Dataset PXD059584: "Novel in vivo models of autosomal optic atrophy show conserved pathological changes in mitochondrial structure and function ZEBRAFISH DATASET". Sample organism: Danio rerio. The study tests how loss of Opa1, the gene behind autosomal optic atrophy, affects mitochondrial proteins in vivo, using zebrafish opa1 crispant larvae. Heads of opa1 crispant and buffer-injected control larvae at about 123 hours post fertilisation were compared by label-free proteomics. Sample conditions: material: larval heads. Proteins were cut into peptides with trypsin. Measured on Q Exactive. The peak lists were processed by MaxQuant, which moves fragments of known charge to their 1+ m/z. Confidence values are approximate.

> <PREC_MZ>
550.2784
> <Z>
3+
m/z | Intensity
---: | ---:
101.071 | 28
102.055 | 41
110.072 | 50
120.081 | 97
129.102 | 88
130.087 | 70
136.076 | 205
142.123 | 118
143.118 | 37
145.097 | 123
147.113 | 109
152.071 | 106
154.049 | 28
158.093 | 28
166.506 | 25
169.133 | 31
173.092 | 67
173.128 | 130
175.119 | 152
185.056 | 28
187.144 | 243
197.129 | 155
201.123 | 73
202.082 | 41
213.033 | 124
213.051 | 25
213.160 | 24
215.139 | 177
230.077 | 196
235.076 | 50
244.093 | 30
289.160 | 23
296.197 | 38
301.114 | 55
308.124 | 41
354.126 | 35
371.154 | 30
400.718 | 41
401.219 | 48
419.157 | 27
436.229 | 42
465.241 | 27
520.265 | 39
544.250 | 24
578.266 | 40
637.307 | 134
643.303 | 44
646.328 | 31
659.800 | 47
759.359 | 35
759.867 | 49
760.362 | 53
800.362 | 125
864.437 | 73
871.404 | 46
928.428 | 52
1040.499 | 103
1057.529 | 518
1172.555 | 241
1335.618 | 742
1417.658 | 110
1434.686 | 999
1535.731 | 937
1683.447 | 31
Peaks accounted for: 175.119 = y1 +R, 400.718 = y6++, 465.241 = y7++ +E, 1057.529 = y8 +Q, 1172.555 = y9 +D, 1335.618 = y10 +Y, 1434.686 = y11 +V, 1535.731 = y12 +T, 215.139 = b2 +IT, 659.800 = b11++, 158.093 = y1-NH3, 1040.499 = y8-NH3, 520.265 = y8-H2O++, 578.266 = y9-NH3++, 1417.658 = y11-NH3, 759.359 = y12-H2O++, 197.129 = b2-H2O, 296.197 = b3-H2O, 187.144 = a2, 173.128 = TV-CO internal, 201.123 = TV internal, 244.093 = DQ internal, 101.071 = Imm-Q, 102.055 = Imm-E, 110.072 = Imm-H, 120.081 = Imm-F, 136.076 = Imm-Y, 759.867 = y12-H2O++ M+1, 760.362 = y12-H2O++ M+2
Best candidate: ITVYDQEHFQGRR, probability 0.99
Modified residues: none
Mass error: +1.0 ppm
Share of listed intensity explained: 72%
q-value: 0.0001
Protein match: Crystallin, beta A1b (cryba1b, Q6DGY4)
Protein's organism: Danio rerio
Observed mass: 1647.813 Da